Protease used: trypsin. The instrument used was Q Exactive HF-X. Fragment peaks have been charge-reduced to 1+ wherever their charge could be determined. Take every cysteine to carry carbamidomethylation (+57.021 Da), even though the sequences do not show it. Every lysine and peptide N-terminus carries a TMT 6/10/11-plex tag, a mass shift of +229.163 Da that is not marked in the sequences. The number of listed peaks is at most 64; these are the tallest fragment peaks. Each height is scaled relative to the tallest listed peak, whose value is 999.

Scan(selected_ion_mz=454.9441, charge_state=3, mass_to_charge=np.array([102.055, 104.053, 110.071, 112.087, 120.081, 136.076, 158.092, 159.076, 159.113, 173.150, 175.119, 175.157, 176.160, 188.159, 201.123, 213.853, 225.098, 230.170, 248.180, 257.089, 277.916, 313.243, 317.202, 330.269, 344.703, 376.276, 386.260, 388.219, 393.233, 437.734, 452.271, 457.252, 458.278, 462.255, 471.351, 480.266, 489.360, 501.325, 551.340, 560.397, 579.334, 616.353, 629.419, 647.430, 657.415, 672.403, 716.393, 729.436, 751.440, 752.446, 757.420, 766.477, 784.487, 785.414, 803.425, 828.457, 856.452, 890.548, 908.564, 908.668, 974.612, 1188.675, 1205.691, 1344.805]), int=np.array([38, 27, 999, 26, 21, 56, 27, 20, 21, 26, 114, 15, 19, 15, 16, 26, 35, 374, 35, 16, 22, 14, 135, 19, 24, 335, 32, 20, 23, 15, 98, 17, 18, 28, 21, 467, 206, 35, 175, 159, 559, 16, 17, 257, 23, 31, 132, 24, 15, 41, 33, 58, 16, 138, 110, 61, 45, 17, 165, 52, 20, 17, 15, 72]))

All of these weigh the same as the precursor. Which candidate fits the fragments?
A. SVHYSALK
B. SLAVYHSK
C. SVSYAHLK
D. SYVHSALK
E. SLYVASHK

Option D.

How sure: confident, 99%
Ions assigned:
110.071  immonium H
136.076  immonium Y
159.076  internal SA
225.098  internal HS
230.170  cleaved tag
317.202  b1
376.276  y1
437.734  b6++
452.271  a2
462.255  b2-H2O
471.351  y2-H2O
480.266  b2
489.360  y2
551.340  a3
560.397  y3
579.334  b3
629.419  y4-H2O
647.430  y4
716.393  b4
766.477  y5-H2O
784.487  y5
785.414  b5-H2O
803.425  b5
856.452  b6-H2O